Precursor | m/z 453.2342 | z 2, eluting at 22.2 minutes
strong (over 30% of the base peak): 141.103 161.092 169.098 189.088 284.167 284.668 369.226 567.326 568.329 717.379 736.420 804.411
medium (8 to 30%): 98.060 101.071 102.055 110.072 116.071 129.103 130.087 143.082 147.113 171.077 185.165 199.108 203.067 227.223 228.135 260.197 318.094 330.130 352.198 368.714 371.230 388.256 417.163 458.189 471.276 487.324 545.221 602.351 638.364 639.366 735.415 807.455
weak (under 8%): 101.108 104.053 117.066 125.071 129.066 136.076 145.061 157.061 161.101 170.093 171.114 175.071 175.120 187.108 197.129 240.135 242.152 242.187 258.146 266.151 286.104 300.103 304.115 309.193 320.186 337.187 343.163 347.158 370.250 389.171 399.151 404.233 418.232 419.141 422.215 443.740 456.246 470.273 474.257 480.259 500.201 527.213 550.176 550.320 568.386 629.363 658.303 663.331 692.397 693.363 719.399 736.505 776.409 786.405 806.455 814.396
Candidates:
  TSDDVQLK: 0.99
Modified residues: none
Precursor error: +4.0 ppm
Intensity explained: 34%
Bond coverage: 7 of 7
From protein: Eukaryotic translation initiation factor 4 gamma 3 isoform X1 (eif4g3a, A0A8M3BDQ6)
Measured neutral mass: 904.454 Da
Order not shown by the fragments: none
Ions assigned: 101.071 immonium Q; 101.108 immonium K; 129.103 y(1)-H2O; 130.087 y(1)-NH3; 147.113 y(1); 161.092 a(2); 171.077 b(2)-H2O; 189.088 b(2); 242.187 y(2)-H2O; 260.197 y(2); 286.104 b(3)-H2O; 304.115 b(3); 318.094 SDD internal; 330.130 DDV internal; 343.163 DVQ internal; 371.230 y(3)-NH3; 388.256 y(3); 417.163 SDDV internal; 419.141 b(4); 456.246 DVQL internal; 458.189 DDVQ internal; 487.324 y(4); 500.201 b(5)-H2O; 602.351 y(5); 717.379 y(6); 786.405 y(7)-H2O; 804.411 y(7)

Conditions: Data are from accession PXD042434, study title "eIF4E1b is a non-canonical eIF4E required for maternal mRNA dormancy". This sample is of Danio rerio origin. The study asks how the germline-specific cap-binding protein eIF4E1b stores and represses maternal mRNAs in zebrafish. Interaction partners were identified by anti-GFP immunoprecipitation with mass spectrometry from oocytes and embryos expressing GFP-tagged eIF4E1b or eIF4E1c, with wild-type lysates as bead controls. TMT proteomics of embryo stages and proteomics of mutant gonads were also performed. Digest: trypsin. Fragmented using HCD.